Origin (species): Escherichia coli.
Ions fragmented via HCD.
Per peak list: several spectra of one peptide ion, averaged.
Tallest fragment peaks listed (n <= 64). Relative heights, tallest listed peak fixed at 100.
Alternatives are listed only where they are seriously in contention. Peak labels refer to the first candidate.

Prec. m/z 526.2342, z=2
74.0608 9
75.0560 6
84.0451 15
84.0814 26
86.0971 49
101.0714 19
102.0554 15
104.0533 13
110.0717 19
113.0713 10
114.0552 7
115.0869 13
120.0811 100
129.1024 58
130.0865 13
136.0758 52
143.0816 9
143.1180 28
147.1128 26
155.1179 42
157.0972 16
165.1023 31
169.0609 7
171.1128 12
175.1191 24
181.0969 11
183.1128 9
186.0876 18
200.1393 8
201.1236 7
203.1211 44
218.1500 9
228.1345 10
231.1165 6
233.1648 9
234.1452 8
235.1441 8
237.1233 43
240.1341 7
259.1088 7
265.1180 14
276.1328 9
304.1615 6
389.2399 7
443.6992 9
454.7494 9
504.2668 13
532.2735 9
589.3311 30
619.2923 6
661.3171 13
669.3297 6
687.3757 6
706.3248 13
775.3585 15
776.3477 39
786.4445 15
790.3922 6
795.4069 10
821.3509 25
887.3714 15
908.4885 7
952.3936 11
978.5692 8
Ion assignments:
ion	m/z
y1 +K	147.1128
y3 +LE	389.2399
y4 +D	504.2668
y5 +N(+0.98)	619.2923
y6 +S	706.3248
y7 +D	821.3509
y8 +M	952.3936
b2 +VM	231.1165
y1-H2O	129.1024
y1-NH3	130.0865
a2	203.1211
imm(E-H2O)	84.0451
imm(K-NH3)	84.0814
imm(L/I)	86.0971
imm(E)	102.0554
imm(M)	104.0533
Proposed peptide: VMDSN(+0.98)DLEK, probability 0.99
Mods: deamidation on N5
Bonds covered: 7 of 8
Order taken from the database: L7-E8